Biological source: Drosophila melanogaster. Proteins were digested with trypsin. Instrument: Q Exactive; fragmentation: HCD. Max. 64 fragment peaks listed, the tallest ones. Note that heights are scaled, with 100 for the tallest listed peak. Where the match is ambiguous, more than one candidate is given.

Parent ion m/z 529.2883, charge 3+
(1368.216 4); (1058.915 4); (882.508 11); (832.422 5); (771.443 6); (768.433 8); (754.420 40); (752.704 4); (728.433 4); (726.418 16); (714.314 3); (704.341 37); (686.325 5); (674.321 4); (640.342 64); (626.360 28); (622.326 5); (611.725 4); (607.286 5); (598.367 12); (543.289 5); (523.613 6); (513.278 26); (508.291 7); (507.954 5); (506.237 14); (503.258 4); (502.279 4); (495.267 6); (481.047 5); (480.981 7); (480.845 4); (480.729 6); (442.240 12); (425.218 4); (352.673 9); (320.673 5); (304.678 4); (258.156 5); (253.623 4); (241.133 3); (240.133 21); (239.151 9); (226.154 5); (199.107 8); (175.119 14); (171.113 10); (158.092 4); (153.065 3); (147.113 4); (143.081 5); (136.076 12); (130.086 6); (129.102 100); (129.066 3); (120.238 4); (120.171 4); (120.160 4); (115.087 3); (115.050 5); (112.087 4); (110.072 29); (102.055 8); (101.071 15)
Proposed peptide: RTPGTLQKPTPSM[+15.9949]R (prob. 95%)
Molecular formula: C66H116N22O21S
Theoretical neutral mass: 1584.8406 Da
Error: +1.5 ppm
Share of listed intensity explained: 52%
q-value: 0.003
Cleavage: one end was not made by the enzyme
Stretches of unproven order: R1-T2, P3-T5, P11-M13
Labelled peaks: 101.071 -> imm. Q; 112.087 -> imm. R-NH3; 153.065 -> y2-NH3++; 158.092 -> y1-NH3+; 175.119 -> y1+; 253.623 -> y4++; 258.156 -> b2+; 304.678 -> b6-H2O++; 320.673 -> y6-CH4SO++; 352.673 -> y6++; 442.240 -> y4-CH4SO+; 495.267 -> b5-H2O+; 506.237 -> y4+; 507.954 -> prec-CH4SO+++; 508.291 -> prec-CH4SO+++ isotope; 513.278 -> b5+; 523.613 -> prec-NH3+++; 543.289 -> y5-CH4SO+; 598.367 -> a6+; 607.286 -> y5+; 626.360 -> b6+; 640.342 -> y6-CH4SO+; 686.325 -> y6-H2O+; 704.341 -> y6+; 754.420 -> b7+; 768.433 -> y7-CH4SO+; 882.508 -> b8+